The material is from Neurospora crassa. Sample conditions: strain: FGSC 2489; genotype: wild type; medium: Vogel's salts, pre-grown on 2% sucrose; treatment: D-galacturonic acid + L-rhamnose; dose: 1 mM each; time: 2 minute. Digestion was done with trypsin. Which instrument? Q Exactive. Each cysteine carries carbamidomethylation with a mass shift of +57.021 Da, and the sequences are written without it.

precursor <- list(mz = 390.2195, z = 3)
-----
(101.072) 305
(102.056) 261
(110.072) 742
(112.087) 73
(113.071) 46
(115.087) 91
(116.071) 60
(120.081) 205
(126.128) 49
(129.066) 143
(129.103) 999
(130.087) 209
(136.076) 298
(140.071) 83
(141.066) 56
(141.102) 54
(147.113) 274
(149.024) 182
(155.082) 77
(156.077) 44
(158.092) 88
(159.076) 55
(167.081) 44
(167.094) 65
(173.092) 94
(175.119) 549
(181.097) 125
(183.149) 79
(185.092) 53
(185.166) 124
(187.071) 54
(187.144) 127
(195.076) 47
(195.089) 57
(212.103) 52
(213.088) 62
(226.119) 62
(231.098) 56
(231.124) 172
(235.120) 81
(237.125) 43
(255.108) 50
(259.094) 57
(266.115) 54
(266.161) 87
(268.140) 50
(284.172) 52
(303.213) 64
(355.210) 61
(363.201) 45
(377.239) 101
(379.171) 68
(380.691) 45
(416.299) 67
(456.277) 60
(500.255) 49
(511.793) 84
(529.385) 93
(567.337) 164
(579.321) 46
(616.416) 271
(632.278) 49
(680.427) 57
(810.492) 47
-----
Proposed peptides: {"GAETGHSLLKR": 0.99}
Molecular formula: C49H85N17O16
Calculated monoisotopic mass: 1167.6360 Da
Precursor mass error: +0.6 ppm
Bond coverage: 9 of 10
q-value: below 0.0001
Protein match: V-type proton ATPase subunit D (vma-8, O59941)
Position in protein: 26-36
Measured neutral mass: 1167.637 Da
Stretches of unproven order: G1-A2
Peaks accounted for: 110.072 (immonium H), 175.119 (y1), 101.072 (a2), 616.416 (y5), 102.056 (immonium E), 129.066 (b2), 377.239 (y6^2), 529.385 (y4), 158.092 (y1-NH3), 511.793 (y9-H2O^2), 112.087 (immonium R-NH3), 416.299 (y3), 303.213 (y2), 456.277 (y8^2), 810.492 (y7)